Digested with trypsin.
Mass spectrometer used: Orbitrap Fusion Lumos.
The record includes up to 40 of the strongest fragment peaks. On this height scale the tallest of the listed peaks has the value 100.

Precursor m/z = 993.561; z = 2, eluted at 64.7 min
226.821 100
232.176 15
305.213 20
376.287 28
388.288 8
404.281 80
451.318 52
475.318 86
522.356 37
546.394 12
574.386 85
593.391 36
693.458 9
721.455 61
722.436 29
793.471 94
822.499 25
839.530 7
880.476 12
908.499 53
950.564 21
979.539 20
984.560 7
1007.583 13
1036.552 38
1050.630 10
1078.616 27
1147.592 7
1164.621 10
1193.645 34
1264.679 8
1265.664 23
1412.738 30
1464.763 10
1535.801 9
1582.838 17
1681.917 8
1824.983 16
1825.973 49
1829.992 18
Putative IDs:
  (+304.21)-VAVFTQGAN(+0.98)AEAAK(+304.21)	99%
PTMs: a TMTpro tag on the N-terminus, deamidation on N9 and a TMTpro tag on K14
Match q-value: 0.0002
Observed mass: 1985.107 Da
Order not fixed by the main ion series: none
Fragment matches:
tag ion 305.213
a1 376.287
b1 404.281
y1 451.318
b2 475.318
y2 522.356
a3 546.394
b3 574.386
y3 593.391
a4 693.458
b4 721.455
y4 722.436
y5 793.471
b5 822.499
y6 908.499
b6 950.564
y7 979.539
precursor-H2O++ 984.560
b7 1007.583
y8 1036.552
a8 1050.630
b8 1078.616
y9-NH3 1147.592
y9 1164.621
b9 1193.645
b10 1264.679
y10 1265.664
y11 1412.738
b12 1464.763
b13 1535.801
y13 1582.838